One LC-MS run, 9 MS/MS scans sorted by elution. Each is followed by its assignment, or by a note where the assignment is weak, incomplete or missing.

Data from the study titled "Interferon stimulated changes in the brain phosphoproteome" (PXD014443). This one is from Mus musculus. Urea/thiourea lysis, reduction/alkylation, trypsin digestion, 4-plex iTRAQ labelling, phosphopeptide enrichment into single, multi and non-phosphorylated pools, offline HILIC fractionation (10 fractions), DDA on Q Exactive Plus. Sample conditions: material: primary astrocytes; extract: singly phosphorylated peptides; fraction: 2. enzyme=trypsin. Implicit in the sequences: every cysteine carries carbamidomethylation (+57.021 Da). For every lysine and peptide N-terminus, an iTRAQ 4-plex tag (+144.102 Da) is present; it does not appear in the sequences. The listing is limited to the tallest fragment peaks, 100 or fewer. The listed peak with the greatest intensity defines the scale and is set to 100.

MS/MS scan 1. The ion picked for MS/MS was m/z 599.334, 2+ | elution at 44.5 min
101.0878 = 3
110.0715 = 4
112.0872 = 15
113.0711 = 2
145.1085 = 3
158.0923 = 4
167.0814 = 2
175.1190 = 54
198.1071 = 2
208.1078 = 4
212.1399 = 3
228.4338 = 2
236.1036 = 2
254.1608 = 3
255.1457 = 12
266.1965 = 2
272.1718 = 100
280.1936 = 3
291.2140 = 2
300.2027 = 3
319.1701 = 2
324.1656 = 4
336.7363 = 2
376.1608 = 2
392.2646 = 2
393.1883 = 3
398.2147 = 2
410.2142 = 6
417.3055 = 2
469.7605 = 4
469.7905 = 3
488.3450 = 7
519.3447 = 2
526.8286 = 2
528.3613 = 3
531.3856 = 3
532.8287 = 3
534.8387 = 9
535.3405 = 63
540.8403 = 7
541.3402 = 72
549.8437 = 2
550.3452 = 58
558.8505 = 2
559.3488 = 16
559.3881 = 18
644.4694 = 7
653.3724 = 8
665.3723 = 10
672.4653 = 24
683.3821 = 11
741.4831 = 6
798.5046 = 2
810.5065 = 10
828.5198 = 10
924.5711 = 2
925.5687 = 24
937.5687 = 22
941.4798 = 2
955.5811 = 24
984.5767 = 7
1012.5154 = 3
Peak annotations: 112.0872: imm. R-NH3, 145.1085: intact tag, 158.0923: y1-NH3, 175.1190: y1, 254.1608: y2-H2O, 255.1457: y2-NH3, 272.1718: y2, 336.7363: b4++, 417.3055: b1, 488.3450: b2, 531.3856: a3, 550.3452: precursor-H3PO4++, 644.4694: a4, 672.4653: b4, 683.3821: y7-H3PO4, 741.4831: b5-H2O, 828.5198: b6-H3PO4, 925.5687: b7-H3PO4
Putative IDs: {"KAALSS[+79.9663]PR": "probable", "KAALS[+79.9663]SPR": "outside chance"}
Precursor neutral mass: 1196.653 Da

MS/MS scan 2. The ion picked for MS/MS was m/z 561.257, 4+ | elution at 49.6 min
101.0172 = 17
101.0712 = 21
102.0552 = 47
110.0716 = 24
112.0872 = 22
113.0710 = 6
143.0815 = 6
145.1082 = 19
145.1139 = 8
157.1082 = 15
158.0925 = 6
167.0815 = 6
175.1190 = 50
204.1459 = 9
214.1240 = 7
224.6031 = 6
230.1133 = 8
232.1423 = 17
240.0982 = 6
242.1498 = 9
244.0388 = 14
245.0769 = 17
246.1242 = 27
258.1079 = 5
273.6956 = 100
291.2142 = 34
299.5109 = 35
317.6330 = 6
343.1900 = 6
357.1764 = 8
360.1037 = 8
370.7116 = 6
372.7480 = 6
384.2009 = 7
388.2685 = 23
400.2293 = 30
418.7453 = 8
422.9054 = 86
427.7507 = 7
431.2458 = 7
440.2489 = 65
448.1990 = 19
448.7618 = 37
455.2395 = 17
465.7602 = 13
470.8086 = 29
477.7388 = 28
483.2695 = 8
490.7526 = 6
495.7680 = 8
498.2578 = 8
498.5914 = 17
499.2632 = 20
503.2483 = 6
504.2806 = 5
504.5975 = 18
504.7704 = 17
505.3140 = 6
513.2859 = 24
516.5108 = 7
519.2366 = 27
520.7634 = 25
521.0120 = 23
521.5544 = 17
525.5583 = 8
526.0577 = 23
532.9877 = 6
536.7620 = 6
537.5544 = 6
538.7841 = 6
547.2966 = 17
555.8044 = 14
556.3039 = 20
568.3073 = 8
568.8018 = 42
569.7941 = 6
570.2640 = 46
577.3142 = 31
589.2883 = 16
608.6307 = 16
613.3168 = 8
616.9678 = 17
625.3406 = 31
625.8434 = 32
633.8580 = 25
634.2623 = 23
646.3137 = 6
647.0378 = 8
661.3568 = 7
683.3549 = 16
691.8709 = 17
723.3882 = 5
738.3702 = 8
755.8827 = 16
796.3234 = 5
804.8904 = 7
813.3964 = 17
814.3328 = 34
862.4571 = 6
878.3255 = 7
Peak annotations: 101.0712: imm. Q, 102.0552: imm. E, 112.0872: imm. R-NH3, 145.1082: intact tag, 157.1082: y1-H2O, 158.0925: y1-NH3, 175.1190: y1, 204.1459: a1, 232.1423: b1, 299.5109: y7+++, 357.1764: int(DLQ), 360.1037: int(DED), 400.2293: y3, 422.9054: y10+++, 440.2489: y7-NH3++, 448.1990: b3-H3PO4, 448.7618: y7++, 504.2806: y8-H2O++, 504.7704: y8-NH3++, 513.2859: y8++, 519.2366: b4-H3PO4, 536.7620: precursor-H3PO4++++, 568.3073: y9-H2O++, 568.8018: y9-NH3++, 577.3142: y9++, 625.3406: y10-NH3++, 625.8434: y10-NH3++ M+1, 633.8580: y10++, 634.2623: b5-H3PO4, 755.8827: y12++, 804.8904: y13-NH3++, 813.3964: y13++, 878.3255: b7-H3PO4
Putative IDs: {"SM[+15.9949]S[+79.9663]ADEDLQEPSRRPQR": "probable", "S[+79.9663]M[+15.9949]SADEDLQEPSRRPQR": "outside chance"}
Precursor neutral mass: 2240.999 Da

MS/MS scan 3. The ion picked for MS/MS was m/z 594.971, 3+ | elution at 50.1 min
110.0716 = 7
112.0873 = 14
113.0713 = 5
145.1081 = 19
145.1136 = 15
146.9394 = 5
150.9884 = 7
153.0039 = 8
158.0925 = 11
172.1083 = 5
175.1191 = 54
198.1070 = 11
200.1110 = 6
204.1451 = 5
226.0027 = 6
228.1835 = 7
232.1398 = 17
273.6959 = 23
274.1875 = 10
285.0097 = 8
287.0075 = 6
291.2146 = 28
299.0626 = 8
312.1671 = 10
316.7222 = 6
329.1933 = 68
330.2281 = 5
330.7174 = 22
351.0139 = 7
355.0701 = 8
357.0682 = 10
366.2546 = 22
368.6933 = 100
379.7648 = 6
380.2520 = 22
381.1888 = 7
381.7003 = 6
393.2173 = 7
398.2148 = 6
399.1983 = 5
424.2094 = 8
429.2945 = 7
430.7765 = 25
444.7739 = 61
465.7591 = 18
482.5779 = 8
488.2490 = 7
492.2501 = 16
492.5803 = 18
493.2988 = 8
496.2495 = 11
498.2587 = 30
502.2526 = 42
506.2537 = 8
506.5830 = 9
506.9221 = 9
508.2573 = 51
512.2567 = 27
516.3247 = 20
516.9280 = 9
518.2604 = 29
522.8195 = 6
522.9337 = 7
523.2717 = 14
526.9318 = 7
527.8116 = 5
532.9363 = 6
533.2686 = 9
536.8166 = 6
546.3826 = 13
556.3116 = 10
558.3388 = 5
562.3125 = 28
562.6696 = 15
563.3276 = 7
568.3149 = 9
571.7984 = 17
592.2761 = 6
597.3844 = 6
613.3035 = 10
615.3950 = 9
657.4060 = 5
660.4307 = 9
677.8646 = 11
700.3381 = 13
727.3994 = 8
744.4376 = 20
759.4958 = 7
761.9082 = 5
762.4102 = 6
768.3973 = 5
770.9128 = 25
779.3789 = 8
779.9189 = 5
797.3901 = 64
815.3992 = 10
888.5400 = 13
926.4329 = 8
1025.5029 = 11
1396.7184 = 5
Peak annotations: 112.0873: imm. R-NH3, 145.1081: intact tag, 158.0925: y1-NH3, 175.1191: y1, 204.1451: a1, 232.1398: b1, 312.1671: y3-NH3, 329.1933: y3, 330.7174: b4++, 380.2520: b5++, 398.2148: y4-H3PO4, 399.1983: y8-H3PO4++, 429.2945: int(VGK), 444.7739: b6++, 493.2988: b7++, 527.8116: b8-H2O++, 536.8166: b8++, 558.3388: int(GKVE), 562.3125: precursor-H3PO4+++, 613.3035: y6-H3PO4, 660.4307: b4, 677.8646: y12-H3PO4++, 700.3381: y7-H3PO4, 727.3994: b12-H3PO4++, 759.4958: b5, 797.3901: y8-H3PO4, 888.5400: b6, 926.4329: y9-H3PO4, 1025.5029: y10-H3PO4
Putative IDs: {"SVGKVEPSSQS[+79.9663]PGR": "probable"}
Precursor neutral mass: 1781.891 Da

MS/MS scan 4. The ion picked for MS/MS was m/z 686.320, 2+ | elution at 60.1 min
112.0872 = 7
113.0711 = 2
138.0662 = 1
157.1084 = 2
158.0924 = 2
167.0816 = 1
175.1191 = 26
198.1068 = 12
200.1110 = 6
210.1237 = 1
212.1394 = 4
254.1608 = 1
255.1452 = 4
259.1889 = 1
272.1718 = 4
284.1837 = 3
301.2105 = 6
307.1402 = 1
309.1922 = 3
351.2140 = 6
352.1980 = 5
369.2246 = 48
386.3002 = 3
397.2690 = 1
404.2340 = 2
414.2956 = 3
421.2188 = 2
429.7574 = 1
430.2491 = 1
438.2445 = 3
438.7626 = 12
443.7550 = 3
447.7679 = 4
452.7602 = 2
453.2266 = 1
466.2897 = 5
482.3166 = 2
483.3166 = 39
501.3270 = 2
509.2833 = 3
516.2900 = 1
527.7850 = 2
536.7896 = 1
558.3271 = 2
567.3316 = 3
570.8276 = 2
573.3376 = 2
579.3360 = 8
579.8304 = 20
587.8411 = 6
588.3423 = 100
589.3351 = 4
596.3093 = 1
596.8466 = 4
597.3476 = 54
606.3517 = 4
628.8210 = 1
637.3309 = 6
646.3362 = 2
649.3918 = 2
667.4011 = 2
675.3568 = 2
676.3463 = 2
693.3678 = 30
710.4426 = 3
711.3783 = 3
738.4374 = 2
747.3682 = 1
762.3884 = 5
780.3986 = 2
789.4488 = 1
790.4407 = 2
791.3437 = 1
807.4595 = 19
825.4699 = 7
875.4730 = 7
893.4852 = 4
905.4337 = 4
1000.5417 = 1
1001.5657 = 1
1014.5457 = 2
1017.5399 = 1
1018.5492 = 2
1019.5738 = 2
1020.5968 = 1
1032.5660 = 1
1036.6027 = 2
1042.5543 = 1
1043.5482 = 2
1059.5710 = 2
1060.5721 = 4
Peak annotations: 112.0872: imm. R-NH3, 157.1084: y1-H2O, 158.0924: y1-NH3, 175.1191: y1, 254.1608: y2-H2O, 255.1452: y2-NH3, 272.1718: y2, 301.2105: b1, 351.2140: y3-H2O, 352.1980: y3-NH3, 369.2246: y3, 386.3002: a2, 397.2690: b2-NH3, 414.2956: b2, 438.2445: y4-H3PO4, 453.2266: b7-H3PO4++, 483.3166: b3-H3PO4, 509.2833: y5-H3PO4, 596.3093: y6-H3PO4, 637.3309: precursor-H3PO4++, 667.4011: b5-H3PO4, 693.3678: y7-H3PO4, 738.4374: b6-H3PO4, 747.3682: b5-H2O, 791.3437: y7, 905.4337: b7-H3PO4
Putative IDs: {"RLS[+79.9663]PSAS[+79.9663]PPR": "secure"}
Precursor neutral mass: 1370.625 Da

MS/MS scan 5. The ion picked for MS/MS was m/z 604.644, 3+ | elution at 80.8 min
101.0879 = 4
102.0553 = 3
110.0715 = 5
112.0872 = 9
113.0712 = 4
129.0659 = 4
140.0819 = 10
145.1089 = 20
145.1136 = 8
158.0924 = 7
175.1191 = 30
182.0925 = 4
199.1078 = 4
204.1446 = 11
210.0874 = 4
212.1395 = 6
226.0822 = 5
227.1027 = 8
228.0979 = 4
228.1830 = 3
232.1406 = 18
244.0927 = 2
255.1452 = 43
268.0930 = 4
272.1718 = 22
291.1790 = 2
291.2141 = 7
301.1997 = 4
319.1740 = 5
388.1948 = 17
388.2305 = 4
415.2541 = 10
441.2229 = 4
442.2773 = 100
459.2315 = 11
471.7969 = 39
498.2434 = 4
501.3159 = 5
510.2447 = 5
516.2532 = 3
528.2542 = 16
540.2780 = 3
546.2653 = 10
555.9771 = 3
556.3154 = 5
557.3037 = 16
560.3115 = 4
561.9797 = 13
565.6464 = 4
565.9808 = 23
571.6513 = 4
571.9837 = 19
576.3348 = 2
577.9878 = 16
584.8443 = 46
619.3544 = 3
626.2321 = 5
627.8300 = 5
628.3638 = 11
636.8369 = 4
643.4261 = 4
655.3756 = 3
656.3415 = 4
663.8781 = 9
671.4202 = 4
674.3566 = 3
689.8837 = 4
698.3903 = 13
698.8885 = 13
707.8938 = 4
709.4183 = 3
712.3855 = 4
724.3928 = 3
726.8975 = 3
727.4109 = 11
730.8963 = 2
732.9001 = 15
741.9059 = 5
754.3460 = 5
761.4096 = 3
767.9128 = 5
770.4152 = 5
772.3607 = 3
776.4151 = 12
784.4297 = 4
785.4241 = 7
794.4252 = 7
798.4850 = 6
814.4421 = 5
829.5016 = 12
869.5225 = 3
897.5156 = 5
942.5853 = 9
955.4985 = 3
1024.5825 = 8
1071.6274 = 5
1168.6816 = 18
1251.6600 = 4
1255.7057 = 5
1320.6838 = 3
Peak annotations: 102.0553: imm. E, 112.0872: imm. R-NH3, 145.1089: intact tag, 158.0924: y1-NH3, 175.1191: y1, 199.1078: int(PE-CO), 204.1446: a1, 227.1027: int(PE), 232.1406: b1, 255.1452: y2-NH3, 272.1718: y2, 291.1790: a2, 319.1740: b2, 388.1948: b3-H3PO4, 388.2305: int(KD), 415.2541: y6++, 442.2773: y4, 459.2315: b4-H3PO4, 471.7969: y7++, 501.3159: int(LKD), 540.2780: y5-NH3, 546.2653: b5-H3PO4, 557.3037: y5, 571.9837: precursor-H3PO4+++, 576.3348: y9-NH3++, 584.8443: y9++, 619.3544: y10-H2O++, 626.2321: b5-H2O, 628.3638: y10++, 636.8369: b10-H3PO4++, 663.8781: y11++, 698.3903: y12-H3PO4++, 698.8885: y12-H3PO4++ M+1, 727.4109: int(PELKD), 741.9059: y13-H3PO4++, 770.4152: b13-H3PO4++, 772.3607: b7-H3PO4, 784.4297: int(PELKDG), 829.5016: y6, 942.5853: y7, 1071.6274: y8, 1168.6816: y9, 1255.7057: y10
Putative IDs: {"SSS[+79.9663]ASPELKDGLPR": "probable"}
Precursor neutral mass: 1810.910 Da

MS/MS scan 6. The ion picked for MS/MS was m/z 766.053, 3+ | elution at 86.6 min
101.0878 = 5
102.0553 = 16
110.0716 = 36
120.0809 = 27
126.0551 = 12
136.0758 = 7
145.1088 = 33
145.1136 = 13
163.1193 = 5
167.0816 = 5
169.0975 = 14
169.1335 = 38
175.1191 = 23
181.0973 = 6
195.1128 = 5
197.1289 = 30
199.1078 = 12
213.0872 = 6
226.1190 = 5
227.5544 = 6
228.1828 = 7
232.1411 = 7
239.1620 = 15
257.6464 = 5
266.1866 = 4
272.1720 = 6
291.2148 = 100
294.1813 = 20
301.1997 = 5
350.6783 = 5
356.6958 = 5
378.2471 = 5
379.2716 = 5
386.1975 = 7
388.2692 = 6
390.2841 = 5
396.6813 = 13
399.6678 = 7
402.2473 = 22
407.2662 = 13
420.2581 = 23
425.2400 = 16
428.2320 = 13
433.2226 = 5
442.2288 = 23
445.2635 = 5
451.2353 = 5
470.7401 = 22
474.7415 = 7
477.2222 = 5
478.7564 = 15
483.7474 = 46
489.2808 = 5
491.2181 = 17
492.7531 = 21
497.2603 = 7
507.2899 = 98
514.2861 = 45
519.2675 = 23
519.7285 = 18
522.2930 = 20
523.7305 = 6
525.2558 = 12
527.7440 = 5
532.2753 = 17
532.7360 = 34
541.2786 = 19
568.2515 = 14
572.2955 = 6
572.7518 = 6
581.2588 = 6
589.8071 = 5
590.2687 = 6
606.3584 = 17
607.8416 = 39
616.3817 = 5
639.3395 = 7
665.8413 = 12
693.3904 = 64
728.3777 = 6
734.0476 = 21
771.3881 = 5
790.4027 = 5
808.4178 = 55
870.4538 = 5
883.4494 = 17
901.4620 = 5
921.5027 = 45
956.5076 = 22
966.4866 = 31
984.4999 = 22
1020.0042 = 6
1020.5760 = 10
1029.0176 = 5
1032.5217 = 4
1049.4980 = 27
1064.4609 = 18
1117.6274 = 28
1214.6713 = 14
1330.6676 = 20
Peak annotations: 102.0553: imm. E, 145.1088: intact tag, 169.1335: int(PV-CO), 181.0973: int(PT-H2O), 195.1128: int(PP), 197.1289: int(PV), 199.1078: int(PT), 232.1411: b1, 257.6464: b4-H3PO4++, 291.2148: y1, 294.1813: int(PPV), 356.6958: b6-H3PO4++, 396.6813: b6-H2O++, 402.2473: y2-H2O, 407.2662: int(PPVI), 420.2581: y2, 425.2400: int(PVID), 442.2288: b8-H3PO4++, 445.2635: b3, 489.2808: y3-H2O, 491.2181: b8++, 492.7531: b9-H3PO4++, 507.2899: y3, 514.2861: b4-H3PO4, 522.2930: int(PPVID), 532.7360: b9-H2O++, 541.2786: b10-H3PO4++, 581.2588: b10-H2O++, 589.8071: b11-H3PO4++, 590.2687: b10++, 606.3584: y4, 607.8416: y10++, 639.3395: b12-H3PO4++, 693.3904: y5, 790.4027: y6-H2O, 808.4178: y6, 883.4494: b8-H3PO4, 921.5027: y7, 984.4999: b9-H3PO4, 1020.5760: y8, 1064.4609: b9-H2O, 1117.6274: y9, 1214.6713: y10
Putative IDs: {"SGRS[+79.9663]PTGNTPPVIDSVSEK": "secure"}
Precursor neutral mass: 2295.137 Da

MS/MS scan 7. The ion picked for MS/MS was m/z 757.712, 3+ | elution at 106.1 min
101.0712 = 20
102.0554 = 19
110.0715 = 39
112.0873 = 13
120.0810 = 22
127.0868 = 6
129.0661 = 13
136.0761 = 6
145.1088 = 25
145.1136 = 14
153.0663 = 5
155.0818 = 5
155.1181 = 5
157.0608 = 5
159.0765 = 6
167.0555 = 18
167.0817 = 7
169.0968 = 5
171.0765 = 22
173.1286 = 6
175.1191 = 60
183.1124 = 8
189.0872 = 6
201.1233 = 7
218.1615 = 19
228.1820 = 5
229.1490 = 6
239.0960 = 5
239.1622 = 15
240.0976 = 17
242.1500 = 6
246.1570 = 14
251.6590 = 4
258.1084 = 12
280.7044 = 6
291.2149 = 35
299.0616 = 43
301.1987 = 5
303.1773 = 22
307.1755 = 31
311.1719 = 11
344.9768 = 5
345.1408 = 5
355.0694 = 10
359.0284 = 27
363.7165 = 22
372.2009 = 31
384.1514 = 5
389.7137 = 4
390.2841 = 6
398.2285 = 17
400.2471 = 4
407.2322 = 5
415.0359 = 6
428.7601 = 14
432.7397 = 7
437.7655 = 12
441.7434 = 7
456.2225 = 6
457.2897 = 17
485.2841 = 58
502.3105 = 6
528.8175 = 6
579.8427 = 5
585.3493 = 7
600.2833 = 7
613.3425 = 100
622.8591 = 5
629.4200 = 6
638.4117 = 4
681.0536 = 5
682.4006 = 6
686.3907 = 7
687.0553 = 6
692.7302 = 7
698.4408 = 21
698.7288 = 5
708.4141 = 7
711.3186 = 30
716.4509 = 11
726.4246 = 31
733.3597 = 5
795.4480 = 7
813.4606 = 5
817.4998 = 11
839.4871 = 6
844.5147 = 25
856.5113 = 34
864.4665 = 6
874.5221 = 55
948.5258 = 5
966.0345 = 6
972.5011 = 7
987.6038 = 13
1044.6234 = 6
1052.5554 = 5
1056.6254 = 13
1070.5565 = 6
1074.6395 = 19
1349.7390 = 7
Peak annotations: 101.0712: imm. Q, 112.0873: imm. R-NH3, 145.1088: intact tag, 175.1191: y1, 218.1615: a1, 246.1570: b1, 280.7044: y3++, 303.1773: b2, 372.2009: b3-H3PO4, 437.7655: y7-H3PO4++, 485.2841: b4-H3PO4, 613.3425: b5-H3PO4, 629.4200: y4-H3PO4, 711.3186: b5, 716.4509: y5-H3PO4, 726.4246: b6-H3PO4, 813.4606: b7-H3PO4, 817.4998: y6-H3PO4, 874.5221: y7-H3PO4, 972.5011: y7, 987.6038: y8-H3PO4, 1074.6395: y9-H3PO4, 1349.7390: y12-H3PO4
Putative IDs: {"TGS[+79.9663]LQLSSTSIGTSS[+79.9663]LKR": "probable", "TGS[+79.9663]LQLSSTSIGTS[+79.9663]SLKR": "outside chance"}
Precursor neutral mass: 2270.114 Da

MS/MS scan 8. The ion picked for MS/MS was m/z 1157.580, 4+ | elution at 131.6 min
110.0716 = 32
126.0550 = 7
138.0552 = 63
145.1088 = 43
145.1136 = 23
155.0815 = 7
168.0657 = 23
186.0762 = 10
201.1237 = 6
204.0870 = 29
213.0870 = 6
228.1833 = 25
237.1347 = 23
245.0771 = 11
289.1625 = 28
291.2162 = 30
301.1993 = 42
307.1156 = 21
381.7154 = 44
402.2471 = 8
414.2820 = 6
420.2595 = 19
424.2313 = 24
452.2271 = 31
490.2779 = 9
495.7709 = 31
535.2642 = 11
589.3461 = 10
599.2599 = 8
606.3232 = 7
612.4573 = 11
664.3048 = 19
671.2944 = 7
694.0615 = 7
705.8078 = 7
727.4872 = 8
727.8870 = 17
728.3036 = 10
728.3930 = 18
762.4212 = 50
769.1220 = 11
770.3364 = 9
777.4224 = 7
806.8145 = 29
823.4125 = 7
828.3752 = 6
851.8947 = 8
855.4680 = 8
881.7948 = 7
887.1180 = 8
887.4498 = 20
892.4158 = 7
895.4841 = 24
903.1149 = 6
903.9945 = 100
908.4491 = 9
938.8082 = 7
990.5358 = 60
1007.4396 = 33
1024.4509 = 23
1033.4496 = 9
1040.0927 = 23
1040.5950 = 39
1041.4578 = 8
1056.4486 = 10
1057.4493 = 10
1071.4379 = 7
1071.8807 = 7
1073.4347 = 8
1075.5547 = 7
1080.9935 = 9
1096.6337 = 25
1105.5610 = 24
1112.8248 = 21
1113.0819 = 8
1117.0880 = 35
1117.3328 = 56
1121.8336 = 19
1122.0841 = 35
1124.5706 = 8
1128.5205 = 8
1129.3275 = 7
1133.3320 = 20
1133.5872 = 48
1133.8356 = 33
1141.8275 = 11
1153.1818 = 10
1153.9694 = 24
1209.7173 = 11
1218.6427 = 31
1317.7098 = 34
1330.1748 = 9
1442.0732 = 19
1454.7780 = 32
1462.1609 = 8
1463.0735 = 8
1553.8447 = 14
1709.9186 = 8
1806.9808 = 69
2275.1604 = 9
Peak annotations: 110.0716: imm. H, 145.1088: intact tag, 155.0815: int(PG), 237.1347: int(VH), 245.0771: int(ED), 289.1625: b2, 291.2162: y1, 381.7154: y5++, 402.2471: y2-H2O, 420.2595: y2, 424.2313: a3, 452.2271: b3, 490.2779: int(PGVVH), 495.7709: y7++, 535.2642: b4-CH4SO, 589.3461: int(PGVVHV), 599.2599: b4, 606.3232: y4, 612.4573: int(LILK), 664.3048: b5-CH4SO, 671.2944: b10++, 705.8078: b11-H3PO4++, 727.8870: y11++, 728.3036: b5, 728.3930: y11++ M+1, 762.4212: y5, 769.1220: y18+++, 777.4224: y12++, 806.8145: y19+++, 855.4680: y14++, 892.4158: b7-CH4SO, 895.4841: y15-NH3++, 903.9945: y15++, 990.5358: y7, 1007.4396: b8-CH4SO, 1040.0927: y16++, 1040.5950: y16++ M+1, 1056.4486: b17-H3PO4++, 1071.4379: b8, 1096.6337: y17++, 1105.5610: y8, 1153.1818: y18++, 1209.7173: y19++, 1218.6427: y9, 1317.7098: y10, 1454.7780: y11, 1553.8447: y12, 1709.9186: y14, 1806.9808: y15
Putative IDs: {"GSYM[+15.9949]EVEDNRS[+79.9663]QVETEDLILKPGVVHVIDIDRGEEK": "uncertain", "GSYM[+15.9949]EVEDNRSQVET[+79.9663]EDLILKPGVVHVIDIDRGEEK": "uncertain"}
Precursor neutral mass: 4626.291 Da

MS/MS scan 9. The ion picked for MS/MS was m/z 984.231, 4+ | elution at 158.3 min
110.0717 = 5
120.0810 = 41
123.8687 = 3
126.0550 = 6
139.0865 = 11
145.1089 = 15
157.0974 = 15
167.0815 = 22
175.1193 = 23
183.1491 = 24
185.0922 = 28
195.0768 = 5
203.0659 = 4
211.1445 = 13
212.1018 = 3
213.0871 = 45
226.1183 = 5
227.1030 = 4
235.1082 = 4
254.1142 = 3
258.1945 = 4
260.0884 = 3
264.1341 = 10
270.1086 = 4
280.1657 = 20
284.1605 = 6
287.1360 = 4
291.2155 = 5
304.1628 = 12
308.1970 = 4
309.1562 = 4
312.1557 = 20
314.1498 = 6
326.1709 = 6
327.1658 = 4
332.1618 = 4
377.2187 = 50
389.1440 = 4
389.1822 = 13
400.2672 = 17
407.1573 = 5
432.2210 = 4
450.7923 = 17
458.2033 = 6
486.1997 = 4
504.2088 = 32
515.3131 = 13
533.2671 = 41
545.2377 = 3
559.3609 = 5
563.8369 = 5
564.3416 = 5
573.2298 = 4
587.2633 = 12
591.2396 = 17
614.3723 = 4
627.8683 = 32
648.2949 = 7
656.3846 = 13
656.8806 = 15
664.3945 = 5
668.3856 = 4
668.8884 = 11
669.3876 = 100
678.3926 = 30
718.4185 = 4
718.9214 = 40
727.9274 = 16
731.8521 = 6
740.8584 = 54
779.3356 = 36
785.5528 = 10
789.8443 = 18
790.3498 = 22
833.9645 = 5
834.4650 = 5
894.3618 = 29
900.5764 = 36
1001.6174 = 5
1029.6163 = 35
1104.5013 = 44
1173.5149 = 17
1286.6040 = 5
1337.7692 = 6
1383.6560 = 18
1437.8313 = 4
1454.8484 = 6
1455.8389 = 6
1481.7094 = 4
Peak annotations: 120.0810: imm. F, 145.1089: intact tag, 157.0974: int(PS-CO), 167.0815: int(PS-H2O), 175.1193: y1, 183.1491: int(PL-CO), 185.0922: int(PS), 203.0659: int(DS), 211.1445: int(PL), 213.0871: int(PD), 226.1183: int(PQ), 227.1030: int(EP), 235.1082: int(SF), 258.1945: b1, 260.0884: int(GDS), 284.1605: int(VPS), 287.1360: y2-NH3, 304.1628: y2, 308.1970: int(PPL), 309.1562: int(PQT-H2O), 312.1557: int(VPD), 314.1498: int(PSF-H2O), 326.1709: int(PID), 327.1658: int(PQT), 332.1618: int(PSF), 389.1822: int(PSFG), 400.2672: b3, 407.1573: int(SFGD), 432.2210: y3, 450.7923: b6++, 504.2088: int(PSFGD), 515.3131: b7++, 533.2671: y4, 563.8369: b8++, 564.3416: b8++ M+1, 587.2633: y10-H3PO4++, 591.2396: int(PSFGDS), 627.8683: b9++, 648.2949: y5, 669.3876: b10-H2O++, 678.3926: b10++, 718.9214: b11-H2O++, 727.9274: b11++, 740.8584: y13-H3PO4++, 779.3356: y6, 785.5528: b5, 789.8443: y13++, 790.3498: y13++ M+1, 833.9645: b13++, 834.4650: b13++ M+1, 894.3618: y7, 900.5764: b6, 1001.6174: a7, 1029.6163: b7, 1104.5013: y9, 1173.5149: y10-H3PO4, 1286.6040: y11-H3PO4, 1337.7692: b10-H2O, 1383.6560: y12-H3PO4, 1437.8313: b11-NH3, 1454.8484: b11
Putative IDs: {"LAALKDEPQTVPDVPSFGDSPPLS[+79.9663]PIDMDTQER": "secure"}
Precursor neutral mass: 3932.895 Da